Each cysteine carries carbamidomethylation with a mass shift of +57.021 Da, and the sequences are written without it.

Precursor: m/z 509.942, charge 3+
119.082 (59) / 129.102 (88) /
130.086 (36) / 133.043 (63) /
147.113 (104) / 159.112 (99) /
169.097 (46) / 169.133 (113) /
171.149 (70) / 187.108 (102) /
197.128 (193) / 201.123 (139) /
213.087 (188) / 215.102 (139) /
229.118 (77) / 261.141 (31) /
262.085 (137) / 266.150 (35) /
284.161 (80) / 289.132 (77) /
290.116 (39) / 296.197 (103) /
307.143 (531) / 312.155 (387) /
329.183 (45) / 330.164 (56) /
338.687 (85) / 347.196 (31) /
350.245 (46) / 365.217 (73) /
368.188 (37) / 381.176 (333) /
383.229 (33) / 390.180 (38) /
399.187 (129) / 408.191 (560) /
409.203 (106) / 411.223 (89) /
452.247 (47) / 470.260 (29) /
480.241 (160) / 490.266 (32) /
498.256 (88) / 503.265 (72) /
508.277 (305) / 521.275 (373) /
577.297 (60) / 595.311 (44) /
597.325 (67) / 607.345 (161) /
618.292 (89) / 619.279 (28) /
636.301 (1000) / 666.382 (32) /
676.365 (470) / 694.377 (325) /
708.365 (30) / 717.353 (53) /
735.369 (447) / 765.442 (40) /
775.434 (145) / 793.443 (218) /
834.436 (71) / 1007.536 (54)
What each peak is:
147.113: y1+
307.143: y2+
408.191: y3+
521.275: y4+
261.141: y4++
636.301: y5+
735.369: y6+
368.188: y6++
834.436: y7+
197.128: b2+
296.197: b3+
508.277: b5+
607.345: b6+
694.377: b7+
793.443: b8+
1007.536: b10+
129.102: y1-H2O+
130.086: y1-NH3+
289.132: y2-H2O+
290.116: y2-NH3+
390.180: y3-H2O+
503.265: y4-H2O+
618.292: y5-H2O+
619.279: y5-NH3+
717.353: y6-H2O+
490.266: b5-H2O+
676.365: b7-H2O+
775.434: b8-H2O+
169.133: a2+
666.382: a7+
159.112: int(VS-CO)
169.097: int(VS-H2O)
187.108: int(VS)
201.123: int(DL-CO)
213.087: int(PD)
215.102: int(DV)
229.118: int(DL)
262.085: int(TC)
312.155: int(VPD)
330.164: int(DLT)
399.187: int(PDVS)
411.223: int(VPDV)
498.256: int(PDVSV)
595.311: int(PVPDVS)
597.325: int(PDVSVV)
133.043: Imm-C(cam)
Interpretation: VPVPDVSVVDLTCK
Conf.: near certain
PTMs: only the fixed ones | Formula: C67H114N16O22S | Calculated mass: 1526.8014 Da | Matched intensity: 85% | Cleavages seen: 11 of 13 | Neutral mass: 1526.804 Da | Stretches of unproven order: V1-P2, P4-D5

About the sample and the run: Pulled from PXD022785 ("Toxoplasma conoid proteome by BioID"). The sample was taken from Toxoplasma gondii RH. Sample details: strain: RH Δku80 TATi; material: tachyzoites; treatment: biotin; dose: 150 µM; time: 24 h; medium: ED1 medium in human foreskin fibroblasts; extract: streptavidin pulldown. Proteins were digested with trypsin. Instrument = Q Exactive.